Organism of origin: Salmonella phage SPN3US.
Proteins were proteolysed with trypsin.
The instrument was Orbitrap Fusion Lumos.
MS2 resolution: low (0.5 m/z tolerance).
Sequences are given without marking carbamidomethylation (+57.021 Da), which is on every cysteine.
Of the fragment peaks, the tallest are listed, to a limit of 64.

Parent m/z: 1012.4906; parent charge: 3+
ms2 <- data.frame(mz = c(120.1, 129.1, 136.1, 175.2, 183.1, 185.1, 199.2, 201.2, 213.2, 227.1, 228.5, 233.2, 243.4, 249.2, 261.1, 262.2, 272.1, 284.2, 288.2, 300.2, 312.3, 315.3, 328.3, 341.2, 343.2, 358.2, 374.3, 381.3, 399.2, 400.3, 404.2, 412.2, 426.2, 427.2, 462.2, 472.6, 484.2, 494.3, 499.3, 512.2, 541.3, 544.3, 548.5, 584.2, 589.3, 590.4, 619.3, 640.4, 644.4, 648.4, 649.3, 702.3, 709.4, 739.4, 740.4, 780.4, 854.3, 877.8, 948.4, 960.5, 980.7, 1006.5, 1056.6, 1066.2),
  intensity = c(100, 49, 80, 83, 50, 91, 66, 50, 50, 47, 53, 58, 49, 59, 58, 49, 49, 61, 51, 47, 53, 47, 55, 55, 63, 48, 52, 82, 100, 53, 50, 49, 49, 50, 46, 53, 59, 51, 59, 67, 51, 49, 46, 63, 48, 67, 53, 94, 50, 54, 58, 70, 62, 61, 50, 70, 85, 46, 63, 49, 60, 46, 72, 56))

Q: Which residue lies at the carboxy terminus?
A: Lysine (K)

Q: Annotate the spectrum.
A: 399.2 (b(3)); 120.1 (imm. F); 854.3 (b(8)); 381.3 (y(3)); 1056.6 (y(9)); 780.4 (y(7)); 590.4 (b(11)++); 512.2 (b(4)); 709.4 (y(6)); 739.4 (b(7)); 494.3 (y(4)); 129.1 (y(1)-H2O); 1006.5 (precursor-H2O+++)

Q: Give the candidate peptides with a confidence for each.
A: TCHIAGVDPDLVM[+15.9949]TPENIEFASQIFSK
Match confidence: very high, 99%

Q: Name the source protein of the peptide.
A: Putative virion structural protein 8 (SPN3US_0081, G5DEH4), residues 608 to 634.

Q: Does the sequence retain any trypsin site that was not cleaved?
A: The peptide contains none.

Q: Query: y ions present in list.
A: y3, y4, y6, y7 and y9.